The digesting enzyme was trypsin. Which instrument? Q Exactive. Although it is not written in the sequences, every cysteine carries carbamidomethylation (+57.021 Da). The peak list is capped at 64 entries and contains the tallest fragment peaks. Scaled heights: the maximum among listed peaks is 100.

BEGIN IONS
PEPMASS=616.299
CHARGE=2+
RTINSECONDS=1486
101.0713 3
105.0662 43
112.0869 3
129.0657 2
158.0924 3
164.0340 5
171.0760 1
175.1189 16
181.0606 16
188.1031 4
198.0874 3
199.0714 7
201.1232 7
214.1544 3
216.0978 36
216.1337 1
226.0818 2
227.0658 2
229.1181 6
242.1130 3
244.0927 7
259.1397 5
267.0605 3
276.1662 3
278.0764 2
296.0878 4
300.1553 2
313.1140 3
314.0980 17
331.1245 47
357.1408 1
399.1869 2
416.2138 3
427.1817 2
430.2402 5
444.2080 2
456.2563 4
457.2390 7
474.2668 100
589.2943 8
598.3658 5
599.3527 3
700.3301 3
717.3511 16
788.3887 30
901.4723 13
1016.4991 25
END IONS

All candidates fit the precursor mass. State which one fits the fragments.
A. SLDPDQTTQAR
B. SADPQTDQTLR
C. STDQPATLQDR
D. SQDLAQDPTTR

D fits best. In terms of matched b and y ions, the counts are 2 for A, 1 for B, 1 for C and 11 for D.

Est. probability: 99%
Matched peaks: y1 at 175.1189; y2 at 276.1662; y4 at 474.2668; y5 at 589.2943; y6 at 717.3511; y7 at 788.3887; y8 at 901.4723; y9 at 1016.4991; b2 at 216.0978; b3 at 331.1245; b4 at 444.2080; y1-17 at 158.0924; y2-17 at 259.1397; y4-18 at 456.2563; y4-17 at 457.2390; y6-17 at 700.3301; b2-18 at 198.0874; b2-17 at 199.0714; b3-18 at 313.1140; b3-17 at 314.0980; b4-17 at 427.1817; a2 at 188.1031; a4 at 416.2138; DL-28 internal at 201.1232; DL internal at 229.1181; QD internal at 244.0927; DLA internal at 300.1553; immonium Q at 101.0713; immonium R-17 at 112.0869